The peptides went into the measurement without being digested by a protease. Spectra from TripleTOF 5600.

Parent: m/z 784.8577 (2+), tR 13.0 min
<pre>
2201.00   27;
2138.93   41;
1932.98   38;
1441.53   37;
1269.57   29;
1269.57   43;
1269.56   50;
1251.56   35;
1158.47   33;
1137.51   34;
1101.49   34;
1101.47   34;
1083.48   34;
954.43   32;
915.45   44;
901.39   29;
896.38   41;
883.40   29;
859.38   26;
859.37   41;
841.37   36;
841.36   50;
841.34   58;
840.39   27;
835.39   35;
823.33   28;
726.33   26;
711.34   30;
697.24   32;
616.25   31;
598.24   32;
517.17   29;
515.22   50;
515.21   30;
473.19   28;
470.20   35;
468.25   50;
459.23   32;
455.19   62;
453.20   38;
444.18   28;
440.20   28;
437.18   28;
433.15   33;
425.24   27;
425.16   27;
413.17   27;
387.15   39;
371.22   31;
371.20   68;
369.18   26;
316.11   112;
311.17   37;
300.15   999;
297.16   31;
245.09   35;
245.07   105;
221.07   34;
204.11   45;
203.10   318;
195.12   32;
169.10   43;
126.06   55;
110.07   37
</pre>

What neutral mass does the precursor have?
1567.701 Da, obtained as 2 × (m/z − 1.00728).

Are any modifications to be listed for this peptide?
No, none.

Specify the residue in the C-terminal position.
The residue is serine (S).

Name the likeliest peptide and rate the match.
DEAAGATGDAIEPAPPS
Chance of being right: 0.99
Also possible: n/a

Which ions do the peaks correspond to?
169.10 int PA | 203.10 y2 | 245.07 b2 | 300.15 y3 | 316.11 b3 | 387.15 b4 | 444.18 b5 | 468.25 y5 | 515.21 b6 | 598.24 b7-H2O | 616.25 b7 | 841.34 b10-H2O | 954.43 b11-H2O | 1101.47 b12 | 1251.56 b14-H2O | 1269.56 b14